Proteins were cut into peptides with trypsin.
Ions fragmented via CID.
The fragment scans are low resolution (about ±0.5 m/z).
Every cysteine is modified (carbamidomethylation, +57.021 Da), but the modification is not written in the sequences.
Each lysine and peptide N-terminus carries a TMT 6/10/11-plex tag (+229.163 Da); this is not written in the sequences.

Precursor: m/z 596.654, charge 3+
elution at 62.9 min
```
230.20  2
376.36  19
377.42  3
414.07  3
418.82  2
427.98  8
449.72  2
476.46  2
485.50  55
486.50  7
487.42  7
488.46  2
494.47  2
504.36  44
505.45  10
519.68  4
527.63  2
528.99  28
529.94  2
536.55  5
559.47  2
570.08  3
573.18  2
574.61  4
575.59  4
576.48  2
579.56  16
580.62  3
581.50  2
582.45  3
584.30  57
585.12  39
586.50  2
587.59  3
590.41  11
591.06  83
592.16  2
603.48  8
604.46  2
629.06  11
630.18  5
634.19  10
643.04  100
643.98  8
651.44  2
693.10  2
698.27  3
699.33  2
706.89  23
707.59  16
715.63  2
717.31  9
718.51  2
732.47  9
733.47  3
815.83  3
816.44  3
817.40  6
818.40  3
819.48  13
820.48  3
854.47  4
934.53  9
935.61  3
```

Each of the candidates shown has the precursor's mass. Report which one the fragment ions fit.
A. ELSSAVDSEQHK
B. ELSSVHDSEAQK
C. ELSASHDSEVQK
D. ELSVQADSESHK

Option C. Matches (b and y ions) = 8 for A, 7 for B, 18 for C and 5 for D.

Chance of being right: 99%
Identified fragments: 376.36 [y1] | 377.42 [y1 iso1] | 427.98 [b6++] | 485.50 [b7++] | 504.36 [y2] | 505.45 [y2 iso1] | 528.99 [b8++] | 536.55 [y7++] | 584.30 [b9-H2O++] | 591.06 [p-H2O+++] | 603.48 [y3] | 604.46 [y3 iso1] | 643.04 [b10++] | 717.31 [b5] | 718.51 [b5 iso1] | 732.47 [y4] | 733.47 [y4 iso1] | 819.48 [y5] | 820.48 [y5 iso1] | 854.47 [b6] | 934.53 [y6] | 935.61 [y6 iso1]